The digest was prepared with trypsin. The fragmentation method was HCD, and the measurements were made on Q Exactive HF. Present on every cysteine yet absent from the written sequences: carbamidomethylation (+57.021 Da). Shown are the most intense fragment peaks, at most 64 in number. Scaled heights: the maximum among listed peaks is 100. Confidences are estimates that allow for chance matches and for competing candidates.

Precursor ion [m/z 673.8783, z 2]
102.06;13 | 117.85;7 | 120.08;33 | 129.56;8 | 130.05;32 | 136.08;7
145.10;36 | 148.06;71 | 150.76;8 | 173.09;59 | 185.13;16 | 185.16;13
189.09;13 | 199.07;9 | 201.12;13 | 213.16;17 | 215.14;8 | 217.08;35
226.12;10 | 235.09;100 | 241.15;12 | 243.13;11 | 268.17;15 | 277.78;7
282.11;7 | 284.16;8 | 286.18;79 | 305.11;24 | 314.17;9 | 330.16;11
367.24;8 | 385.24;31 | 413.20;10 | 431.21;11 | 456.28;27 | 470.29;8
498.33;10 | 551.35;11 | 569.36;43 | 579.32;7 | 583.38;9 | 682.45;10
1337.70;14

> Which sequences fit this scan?
1. TAIVLALESTLSE [0.99]

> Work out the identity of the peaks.
imm. E (102.06), y_1-H2O (130.05), a_2 (145.10), y_1 (148.06), b_2 (173.09), int. AI (185.13), int. IV-CO (185.16), int. ST (189.09), int. LS (201.12), int. IV (213.16), int. TL (215.14), y_2-H2O (217.08), y_2 (235.09), int. LE (243.13), b_3-H2O (268.17), b_3 (286.18), int. ALE (314.17), y_3-H2O (330.16), b_4-H2O (367.24), b_4 (385.24), y_4-H2O (431.21), b_5 (498.33), b_6-H2O (551.35), b_6 (569.36), b_7 (682.45)

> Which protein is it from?
1,4-alpha-glucan-branching enzyme (SMACR_04163, A0A8S8ZS78), residues 694 to 706.

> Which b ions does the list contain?
b2, b3, b4, b5, b6 and b7.

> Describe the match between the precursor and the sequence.
The error is +5.9 ppm, given a calculated m/z of 673.8743.

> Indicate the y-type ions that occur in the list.
y1 and y2.